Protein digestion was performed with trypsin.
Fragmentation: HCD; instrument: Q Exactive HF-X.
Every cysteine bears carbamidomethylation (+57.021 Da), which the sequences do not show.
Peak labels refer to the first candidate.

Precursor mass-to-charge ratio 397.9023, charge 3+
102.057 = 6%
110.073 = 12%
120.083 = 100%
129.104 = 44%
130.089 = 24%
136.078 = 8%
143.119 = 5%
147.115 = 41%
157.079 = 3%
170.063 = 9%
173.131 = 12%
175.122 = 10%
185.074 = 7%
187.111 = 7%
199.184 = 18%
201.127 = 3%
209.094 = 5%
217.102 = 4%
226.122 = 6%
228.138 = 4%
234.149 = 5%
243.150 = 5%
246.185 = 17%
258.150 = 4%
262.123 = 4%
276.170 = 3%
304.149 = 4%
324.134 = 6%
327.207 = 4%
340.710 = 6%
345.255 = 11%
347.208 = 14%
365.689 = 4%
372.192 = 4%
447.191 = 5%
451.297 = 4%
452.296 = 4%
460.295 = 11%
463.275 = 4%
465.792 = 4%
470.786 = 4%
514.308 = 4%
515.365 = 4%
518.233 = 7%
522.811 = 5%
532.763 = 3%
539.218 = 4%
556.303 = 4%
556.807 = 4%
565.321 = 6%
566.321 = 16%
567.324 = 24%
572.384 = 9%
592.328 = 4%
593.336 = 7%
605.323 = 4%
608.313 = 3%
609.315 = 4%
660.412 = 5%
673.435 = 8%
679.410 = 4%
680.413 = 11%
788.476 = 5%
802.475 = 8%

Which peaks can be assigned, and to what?
102.057 immonium E; 120.083 immonium F; 129.104 y1-H2O; 130.089 y1-NH3; 147.115 y1; 173.131 y3++; 228.138 int. GGL; 243.150 int. NK; 246.185 y2; 258.150 int. KE; 262.123 b2; 327.207 int. GGLV; 345.255 y3; 372.192 int. NKE; 465.792 y9++; 515.365 y5; 522.811 y10++; 572.384 y6; 673.435 y7; 802.475 y8

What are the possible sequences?
  FNKETGGLVVK [confident]

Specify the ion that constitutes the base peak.
Ion: immonium F. m/z: 120.083. Corresponds to the immonium ion of phenylalanine.

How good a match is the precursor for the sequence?
The theoretical m/z is 397.8959, which gives an error of +16.0 ppm.

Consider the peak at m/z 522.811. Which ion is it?
The peak at m/z 522.811 is the ion y10++, which here means the last 10 residues (NKETGGLVVK), charge 2+.